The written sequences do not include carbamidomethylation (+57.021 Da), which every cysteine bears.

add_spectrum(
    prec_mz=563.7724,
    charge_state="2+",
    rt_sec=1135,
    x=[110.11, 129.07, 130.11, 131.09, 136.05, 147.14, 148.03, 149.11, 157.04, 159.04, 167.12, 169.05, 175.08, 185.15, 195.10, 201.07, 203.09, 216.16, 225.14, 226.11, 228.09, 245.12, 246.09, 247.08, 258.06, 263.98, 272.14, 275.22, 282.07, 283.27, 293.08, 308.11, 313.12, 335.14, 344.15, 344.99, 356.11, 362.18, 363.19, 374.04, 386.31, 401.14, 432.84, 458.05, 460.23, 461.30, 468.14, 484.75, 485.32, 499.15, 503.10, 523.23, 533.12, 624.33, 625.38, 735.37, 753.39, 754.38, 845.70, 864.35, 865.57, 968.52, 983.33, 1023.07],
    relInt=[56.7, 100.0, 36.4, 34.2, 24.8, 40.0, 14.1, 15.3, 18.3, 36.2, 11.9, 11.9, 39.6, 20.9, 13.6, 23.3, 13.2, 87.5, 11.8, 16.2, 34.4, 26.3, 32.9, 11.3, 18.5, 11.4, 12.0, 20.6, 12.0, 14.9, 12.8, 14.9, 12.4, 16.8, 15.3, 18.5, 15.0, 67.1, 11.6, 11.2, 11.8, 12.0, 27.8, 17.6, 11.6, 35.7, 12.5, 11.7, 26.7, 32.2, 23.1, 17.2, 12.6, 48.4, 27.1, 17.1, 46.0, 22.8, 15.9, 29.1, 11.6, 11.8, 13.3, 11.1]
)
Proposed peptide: [+43.0058]-DSQEYVSKK
Match confidence: probable, 90%
Modifications: carbamylation on the N-terminus
Elemental formula: C47H75N13O19
Precursor mass error: +0.0 ppm
Stretches of unproven order: none
Peak assignments: [(147.14, "y1"), (275.22, "y2"), (362.18, "y3"), (461.30, "y4"), (624.33, "y5"), (753.39, "y6"), (968.52, "y8"), (484.75, "y8(2+)"), (159.04, "b1"), (246.09, "b2"), (374.04, "b3"), (503.10, "b4"), (129.07, "y1-H2O"), (735.37, "y6-H2O"), (228.09, "b2-H2O"), (356.11, "b3-H2O"), (136.05, "Y immonium"), (363.19, "y3 isotope"), (754.38, "y6 isotope")]

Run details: Taxonomy: Escherichia coli. Sample conditions: material: cells. Proteolysis: trypsin. Which instrument? Orbitrap Fusion Lumos. Low-resolution MS/MS; allow 0.5 m/z on fragment masses.